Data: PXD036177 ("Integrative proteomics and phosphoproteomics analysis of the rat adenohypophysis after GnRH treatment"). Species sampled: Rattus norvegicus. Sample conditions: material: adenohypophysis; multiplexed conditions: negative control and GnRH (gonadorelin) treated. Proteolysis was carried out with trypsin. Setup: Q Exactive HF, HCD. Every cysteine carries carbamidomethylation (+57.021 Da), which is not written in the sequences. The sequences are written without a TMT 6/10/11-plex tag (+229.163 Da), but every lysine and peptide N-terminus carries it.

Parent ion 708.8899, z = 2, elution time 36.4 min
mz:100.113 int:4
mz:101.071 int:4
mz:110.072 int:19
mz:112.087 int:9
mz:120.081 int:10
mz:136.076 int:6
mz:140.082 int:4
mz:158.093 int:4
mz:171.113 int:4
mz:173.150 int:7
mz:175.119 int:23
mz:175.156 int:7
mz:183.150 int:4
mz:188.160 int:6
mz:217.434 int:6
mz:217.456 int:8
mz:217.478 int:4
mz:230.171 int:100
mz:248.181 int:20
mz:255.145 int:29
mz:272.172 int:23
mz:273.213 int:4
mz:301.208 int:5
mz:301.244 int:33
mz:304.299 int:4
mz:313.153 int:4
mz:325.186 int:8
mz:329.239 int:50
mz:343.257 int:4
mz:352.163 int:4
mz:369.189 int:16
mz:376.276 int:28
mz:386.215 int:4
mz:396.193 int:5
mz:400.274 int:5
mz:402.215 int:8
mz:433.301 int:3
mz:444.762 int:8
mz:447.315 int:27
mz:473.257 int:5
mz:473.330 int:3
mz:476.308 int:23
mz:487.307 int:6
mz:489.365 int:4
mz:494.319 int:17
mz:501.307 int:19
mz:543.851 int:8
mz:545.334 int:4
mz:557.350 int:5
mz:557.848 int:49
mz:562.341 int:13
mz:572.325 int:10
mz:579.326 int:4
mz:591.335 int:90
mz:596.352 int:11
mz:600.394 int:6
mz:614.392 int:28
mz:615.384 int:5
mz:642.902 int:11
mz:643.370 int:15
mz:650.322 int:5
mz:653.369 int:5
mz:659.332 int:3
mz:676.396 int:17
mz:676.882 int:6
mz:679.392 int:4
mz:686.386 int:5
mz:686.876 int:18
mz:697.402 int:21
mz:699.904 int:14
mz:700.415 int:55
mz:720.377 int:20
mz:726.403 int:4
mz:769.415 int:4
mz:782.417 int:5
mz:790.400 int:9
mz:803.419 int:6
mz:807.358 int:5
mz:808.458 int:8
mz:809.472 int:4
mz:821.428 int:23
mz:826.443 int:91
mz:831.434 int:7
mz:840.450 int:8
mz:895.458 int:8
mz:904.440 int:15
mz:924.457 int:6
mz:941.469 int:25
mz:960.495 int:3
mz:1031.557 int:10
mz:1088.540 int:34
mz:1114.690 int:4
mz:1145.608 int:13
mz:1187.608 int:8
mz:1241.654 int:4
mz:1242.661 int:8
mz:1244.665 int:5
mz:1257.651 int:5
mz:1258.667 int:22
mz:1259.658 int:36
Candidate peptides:
#1 VFN[Deamidated]ETPINPR [99%]
Modified residues: deamidation on N3
Elemental formula: C61[13C]4H102N15[15N]O19
Calculated monoisotopic mass: 1415.7612 Da
Intensity explained: 49%
Organism: Rattus norvegicus
Neutral mass: 1415.765 Da
Stretches of unproven order: P6-I7
Fragment matches: 112.087: immonium R-NH3 | 120.081: immonium F | 158.093: y1-NH3 | 175.119: y1 | 230.171: cleaved tag | 255.145: y2-NH3 | 272.172: y2 | 301.244: a1 | 325.186: int. PIN | 329.239: b1 | 369.189: y3-NH3 | 386.215: y3 | 476.308: b2 | 579.326: y5-NH3 | 591.335: b3 | 596.352: y5 | 679.392: y6-H2O | 697.402: y6 | 720.377: b4 | 803.419: b5-H2O | 821.428: b5 | 826.443: y7 | 941.469: y8 | 1031.557: b7 | 1088.540: y9 | 1145.608: b8 | 1242.661: b9